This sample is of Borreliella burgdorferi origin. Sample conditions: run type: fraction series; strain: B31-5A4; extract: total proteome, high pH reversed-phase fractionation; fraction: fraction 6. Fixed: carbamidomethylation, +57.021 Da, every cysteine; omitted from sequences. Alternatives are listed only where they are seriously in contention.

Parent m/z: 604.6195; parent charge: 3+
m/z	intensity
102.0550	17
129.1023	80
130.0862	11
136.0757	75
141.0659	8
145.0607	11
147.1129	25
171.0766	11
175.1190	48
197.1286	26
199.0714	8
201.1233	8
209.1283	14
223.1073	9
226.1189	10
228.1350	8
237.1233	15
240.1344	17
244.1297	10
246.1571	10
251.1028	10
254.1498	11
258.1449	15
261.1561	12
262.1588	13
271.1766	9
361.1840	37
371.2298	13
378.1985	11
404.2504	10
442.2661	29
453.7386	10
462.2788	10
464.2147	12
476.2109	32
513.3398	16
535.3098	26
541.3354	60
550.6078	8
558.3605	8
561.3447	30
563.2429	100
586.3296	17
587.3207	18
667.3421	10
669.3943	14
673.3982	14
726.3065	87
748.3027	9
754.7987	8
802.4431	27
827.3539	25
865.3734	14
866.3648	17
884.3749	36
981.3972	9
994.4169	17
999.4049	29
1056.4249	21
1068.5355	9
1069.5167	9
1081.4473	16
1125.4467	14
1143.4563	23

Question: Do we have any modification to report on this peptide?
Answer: Yes. On the peptide: deamidation on N9.

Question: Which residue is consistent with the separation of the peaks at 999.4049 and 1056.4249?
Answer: They sit 57.0200 apart, and that matches glycine (G) (residue mass 57.0215).

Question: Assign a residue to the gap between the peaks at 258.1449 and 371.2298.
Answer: The gap amounts to 113.0849; the matching residue is leucine or isoleucine (L/I) at residue mass 113.0841.

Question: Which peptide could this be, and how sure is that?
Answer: KELAVQSGN(deam)GTYSDADR
Reliability: almost certain

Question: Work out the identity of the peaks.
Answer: 102.0550 -> imm(E) | 136.0757 -> imm(Y) | 145.0607 -> SG internal | 175.1190 -> y(1) | 223.1073 -> YS-CO internal | 228.1350 -> VQ internal | 240.1344 -> b(2)-H2O | 251.1028 -> YS internal | 258.1449 -> b(2) | 361.1840 -> y(3) | 371.2298 -> b(3) | 442.2661 -> b(4) | 476.2109 -> y(4) | 513.3398 -> a(5) | 541.3354 -> b(5) | 563.2429 -> y(5) | 669.3943 -> b(6) | 726.3065 -> y(6) | 827.3539 -> y(7) | 866.3648 -> y(8)-H2O | 884.3749 -> y(8) | 981.3972 -> y(9)-H2O | 999.4049 -> y(9) | 1056.4249 -> y(10) | 1068.5355 -> b(11)-H2O | 1069.5167 -> b(11)-NH3 | 1125.4467 -> y(11)-H2O | 1143.4563 -> y(11)

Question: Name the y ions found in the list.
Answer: y1, y3, y4, y5, y6, y7, y8, y9, y10 and y11.

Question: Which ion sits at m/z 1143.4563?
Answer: At m/z 1143.4563: y(11), corresponding to the last 11 residues (SGNGTYSDADR), charge 1+.